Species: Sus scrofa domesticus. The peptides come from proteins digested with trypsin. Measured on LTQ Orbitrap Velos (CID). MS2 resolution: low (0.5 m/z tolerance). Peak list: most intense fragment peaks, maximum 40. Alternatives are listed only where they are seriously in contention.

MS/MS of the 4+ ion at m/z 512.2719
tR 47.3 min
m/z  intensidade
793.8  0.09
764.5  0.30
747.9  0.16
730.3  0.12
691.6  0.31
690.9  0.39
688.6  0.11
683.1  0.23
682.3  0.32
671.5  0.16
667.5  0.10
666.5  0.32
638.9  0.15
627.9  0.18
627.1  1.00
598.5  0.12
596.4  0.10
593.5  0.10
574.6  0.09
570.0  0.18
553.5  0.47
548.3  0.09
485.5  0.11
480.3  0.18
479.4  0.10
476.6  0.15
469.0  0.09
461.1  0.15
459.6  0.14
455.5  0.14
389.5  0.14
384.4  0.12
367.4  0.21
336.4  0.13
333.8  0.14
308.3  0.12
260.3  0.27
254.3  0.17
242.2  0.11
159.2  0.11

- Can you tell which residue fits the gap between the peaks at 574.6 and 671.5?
  Delta = 96.9; match: proline (P) (residue mass 97.1).

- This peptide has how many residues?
  The peptide is 16 residues long.

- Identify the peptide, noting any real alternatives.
  RPLWLQDM[Oxidation]YRPLNATR
Assignment confidence: 99%

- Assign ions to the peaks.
  574.6 y5; 671.5 y6; 336.4 y6²⁺; 627.1 y10²⁺; 690.9 y11²⁺; 747.9 y12²⁺; 254.3 b2; 367.4 b3; 553.5 b4; 666.5 b5; 333.8 b5²⁺; 688.6 b10²⁺; 459.6 b10³⁺; 793.8 b12²⁺; 461.1 y11³⁺ or y4; 159.2 immonium W; 667.5 b5 M+1

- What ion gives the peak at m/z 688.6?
  That peak, m/z 688.6, is b10²⁺: the first 10 residues (RPLWLQDMYR), charge 2+.